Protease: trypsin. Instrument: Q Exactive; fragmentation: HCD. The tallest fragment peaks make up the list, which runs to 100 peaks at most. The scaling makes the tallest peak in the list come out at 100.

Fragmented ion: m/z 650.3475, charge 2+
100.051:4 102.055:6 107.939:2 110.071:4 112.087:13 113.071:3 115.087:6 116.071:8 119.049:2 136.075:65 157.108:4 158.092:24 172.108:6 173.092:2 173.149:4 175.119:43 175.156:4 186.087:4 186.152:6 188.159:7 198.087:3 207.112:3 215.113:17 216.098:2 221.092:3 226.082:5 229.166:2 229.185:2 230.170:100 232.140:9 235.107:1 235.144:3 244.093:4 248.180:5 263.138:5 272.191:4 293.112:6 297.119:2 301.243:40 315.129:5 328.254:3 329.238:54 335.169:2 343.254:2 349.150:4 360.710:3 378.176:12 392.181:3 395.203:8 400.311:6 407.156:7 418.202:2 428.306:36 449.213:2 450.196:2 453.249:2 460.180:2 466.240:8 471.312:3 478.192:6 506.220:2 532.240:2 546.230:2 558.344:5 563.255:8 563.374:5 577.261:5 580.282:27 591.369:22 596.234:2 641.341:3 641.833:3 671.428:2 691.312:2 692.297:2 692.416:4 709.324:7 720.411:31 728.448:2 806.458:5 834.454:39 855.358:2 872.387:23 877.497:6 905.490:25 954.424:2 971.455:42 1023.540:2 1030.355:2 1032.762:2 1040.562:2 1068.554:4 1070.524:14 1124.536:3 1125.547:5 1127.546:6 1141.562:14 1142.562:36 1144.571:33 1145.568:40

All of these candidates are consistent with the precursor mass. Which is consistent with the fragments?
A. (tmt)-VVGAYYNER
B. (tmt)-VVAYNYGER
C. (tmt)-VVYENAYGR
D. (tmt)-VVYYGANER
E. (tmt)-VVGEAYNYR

Answer: C
Looking at matched b and y ions, we get 6 for A, 5 for B, 15 for C, 8 for D and 5 for E.

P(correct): 99%
Fragment assignments: 175.119 = y1; 232.140 = y2; 395.203 = y3; 466.240 = y4; 580.282 = y5; 709.324 = y6; 872.387 = y7; 971.455 = y8; 329.238 = b1; 428.306 = b2; 591.369 = b3; 720.411 = b4; 834.454 = b5; 905.490 = b6; 1068.554 = b7; 157.108 = y1-H2O; 158.092 = y1-NH3; 215.113 = y2-NH3; 378.176 = y3-NH3; 449.213 = y4-NH3; 563.255 = y5-NH3; 691.312 = y6-H2O; 692.297 = y6-NH3; 855.358 = y7-NH3; 954.424 = y8-NH3; 301.243 = a1; 400.311 = a2; 563.374 = a3; 692.416 = a4; 806.458 = a5; 877.497 = a6; 1040.562 = a7; 641.341 = prec-H2O(2+); 641.833 = prec-NH3(2+); 186.087 = NA internal; 207.112 = AY-CO internal; 216.098 = EN-CO internal; 221.092 = YG internal; 226.082 = EN-H2O internal; 235.107 = AY internal; 235.144 = VY-CO internal; 244.093 = EN internal; 263.138 = VY internal; 293.112 = YE internal; 297.119 = ENA-H2O internal; 315.129 = ENA internal; 349.150 = NAY internal; 392.181 = VYE internal; 407.156 = YEN internal; 478.192 = YENA internal; 506.220 = VYEN internal; 102.055 = E immonium; 112.087 = R-NH3 immonium; 136.075 = Y immonium; 230.170 = cleaved tag